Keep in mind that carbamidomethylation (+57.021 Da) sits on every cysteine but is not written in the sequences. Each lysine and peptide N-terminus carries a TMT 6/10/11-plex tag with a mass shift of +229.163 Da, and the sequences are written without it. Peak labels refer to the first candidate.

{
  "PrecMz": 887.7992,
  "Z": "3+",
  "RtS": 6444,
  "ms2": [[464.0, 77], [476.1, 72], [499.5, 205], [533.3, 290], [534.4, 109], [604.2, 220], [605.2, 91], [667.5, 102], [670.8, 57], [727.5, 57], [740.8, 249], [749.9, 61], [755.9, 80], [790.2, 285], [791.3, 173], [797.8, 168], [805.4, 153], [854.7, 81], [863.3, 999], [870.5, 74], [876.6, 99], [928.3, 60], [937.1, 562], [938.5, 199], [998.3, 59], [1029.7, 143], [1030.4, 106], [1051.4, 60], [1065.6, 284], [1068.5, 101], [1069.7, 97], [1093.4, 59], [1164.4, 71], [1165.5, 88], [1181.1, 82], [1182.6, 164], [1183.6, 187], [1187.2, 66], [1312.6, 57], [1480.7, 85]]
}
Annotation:
476.1 y3
533.3 y4
534.4 y4 iso1
604.2 y5
605.2 y5 iso1
749.9 b12 2+
790.2 y6
791.3 y6 iso1
863.3 b14 2+
1029.7 b16 2+
1030.4 y18-NH3 2+ or y18-H2O 2+
1051.4 b8-NH3
1068.5 b8
1093.4 b18 2+
1164.4 y9
1165.5 b9-NH3
1182.6 b9
1480.7 b12-NH3
Best candidate: LLELNNAANPAFNLFWAGWDR
Estimated probability: 90%
Other possibilities: none close
Elemental formula: C122[13C]4H182N31[15N]O32 | Backbone bonds with an ion: 8 of 20 | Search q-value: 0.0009 | Source protein: Protease 1 (P15636) | Residues: 321-341 | Protein's organism: Achromobacter lyticus | Observed mass: 2660.376 Da | Peptide ends: one end was not made by the enzyme

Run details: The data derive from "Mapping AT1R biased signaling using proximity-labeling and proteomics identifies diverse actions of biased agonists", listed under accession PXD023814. Taxon: Homo sapiens. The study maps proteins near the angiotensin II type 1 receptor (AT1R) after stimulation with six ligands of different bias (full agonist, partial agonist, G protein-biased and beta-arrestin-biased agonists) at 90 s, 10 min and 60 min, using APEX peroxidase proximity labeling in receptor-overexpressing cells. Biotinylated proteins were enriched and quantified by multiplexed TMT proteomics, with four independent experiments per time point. Sample conditions: material: cells (streptavidin-enriched proximity-labeled proteins); genotype: doxycycline-inducible AT1R-APEX overexpression; extract: biotin-streptavidin enrichment; method: TMT multiplexed labeling, Orbitrap. Digested with trypsin. Fragmented by CID. Fragment tolerance: 0.5 m/z.